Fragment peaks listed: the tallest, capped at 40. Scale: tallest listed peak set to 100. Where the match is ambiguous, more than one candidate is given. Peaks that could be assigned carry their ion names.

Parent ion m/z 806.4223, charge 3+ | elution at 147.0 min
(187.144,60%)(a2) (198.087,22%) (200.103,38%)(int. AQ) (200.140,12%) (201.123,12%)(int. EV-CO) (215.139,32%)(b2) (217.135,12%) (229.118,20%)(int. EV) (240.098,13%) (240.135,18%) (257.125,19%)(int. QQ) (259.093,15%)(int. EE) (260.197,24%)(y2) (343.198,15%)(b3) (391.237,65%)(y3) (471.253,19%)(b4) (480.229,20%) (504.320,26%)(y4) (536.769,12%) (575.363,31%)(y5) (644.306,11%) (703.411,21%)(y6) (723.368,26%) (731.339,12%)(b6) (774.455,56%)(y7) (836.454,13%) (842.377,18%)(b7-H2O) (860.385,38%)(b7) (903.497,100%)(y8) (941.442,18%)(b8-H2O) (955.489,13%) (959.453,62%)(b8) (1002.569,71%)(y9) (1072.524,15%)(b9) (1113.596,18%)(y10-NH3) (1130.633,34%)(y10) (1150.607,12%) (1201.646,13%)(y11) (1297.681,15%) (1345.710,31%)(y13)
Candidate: TLQQMEEVLGSAQVEAQALMLK - secure, 99%
PTMs: none
Chemical formula: C103H177N27O35S2
Monoisotopic mass: 2416.2342 Da
Bonds covered: 17 of 21
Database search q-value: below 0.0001
Source protein: Tetratricopeptide repeat protein 5 (Ttc5, Q99LG4)
Residues: 53-74
Organism: Mus musculus
Order taken from the database: T1-L2, M5-E6, G10-S11, L21-K22

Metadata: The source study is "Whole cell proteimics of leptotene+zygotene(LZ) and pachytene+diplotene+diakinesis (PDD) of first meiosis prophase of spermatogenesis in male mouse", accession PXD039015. The sample was prepared from Mus musculus. FACS-sorted germ cells lysed in 5% SDS, reduced, alkylated, trypsin digested on S-Trap, StageTip desalted; nanoLC C18 120-min gradient, Q Exactive Plus data-dependent HCD top15, label-free quantification. The digestion used trypsin. How were the spectra acquired? On Q Exactive Plus, using HCD.